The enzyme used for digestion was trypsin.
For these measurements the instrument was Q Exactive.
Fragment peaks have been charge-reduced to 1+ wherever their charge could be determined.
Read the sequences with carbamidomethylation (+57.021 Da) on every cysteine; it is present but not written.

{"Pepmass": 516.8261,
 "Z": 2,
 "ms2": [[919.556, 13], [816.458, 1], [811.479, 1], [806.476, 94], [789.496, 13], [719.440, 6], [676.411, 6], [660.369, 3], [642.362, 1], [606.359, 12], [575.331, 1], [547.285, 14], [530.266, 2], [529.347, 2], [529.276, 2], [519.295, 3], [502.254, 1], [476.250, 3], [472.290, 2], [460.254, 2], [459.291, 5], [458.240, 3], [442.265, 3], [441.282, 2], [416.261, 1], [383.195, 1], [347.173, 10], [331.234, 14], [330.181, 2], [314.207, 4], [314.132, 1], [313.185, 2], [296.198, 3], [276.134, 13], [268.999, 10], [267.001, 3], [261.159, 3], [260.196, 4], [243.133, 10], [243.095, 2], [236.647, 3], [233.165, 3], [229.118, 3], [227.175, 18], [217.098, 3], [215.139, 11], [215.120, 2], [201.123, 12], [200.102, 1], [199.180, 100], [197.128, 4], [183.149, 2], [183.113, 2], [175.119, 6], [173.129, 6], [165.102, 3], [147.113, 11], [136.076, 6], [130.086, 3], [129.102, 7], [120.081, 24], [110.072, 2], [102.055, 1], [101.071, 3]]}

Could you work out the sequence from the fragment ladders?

Precursor m/z = 516.8261, charge = 2+, neutral mass = 1031.638 Da.

The y series is read from the C-terminus and starts from water plus a proton (19.018):
y1 147.113: +128.095 = K
y2 260.196: +113.083 = L/I
y3 331.234: +71.038 = A
y4 459.291: +128.057 = Q
y5 606.359: +147.068 = F
y6 719.440: +113.081 = L/I
y7 806.476: +87.036 = S
y8 919.556: +113.080 = L/I
Intact peptide (MH+) less the final y ion: 113.09 = L/I

b series | from N-terminus | start H+ (1.007):
b2 227.175: +226.168 = a mass that would fit L/I + L/I
b3 314.207: +87.032 = S

Match = IISLFQALK, mass (calc.) = 1031.638 Da. Telling L from I takes more than these masses.

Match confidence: firm, 99%
What each peak is:
mz,ion
101.071,immonium Q
120.081,immonium F
129.102,y1-H2O
130.086,y1-NH3
147.113,y1
173.129,internal IS-CO
183.113,internal IS-H2O
199.180,a2
200.102,internal QA
201.123,internal IS
227.175,b2
233.165,internal LF-CO
260.196,y2
261.159,internal LF
276.134,internal FQ
296.198,b3-H2O
313.185,internal QAL
314.207,b3
331.234,y3
347.173,internal FQA
441.282,y4-H2O
442.265,y4-NH3
459.291,y4
460.254,internal LFQA
476.250,internal SLFQ
606.359,y5
719.440,y6
806.476,y7
919.556,y8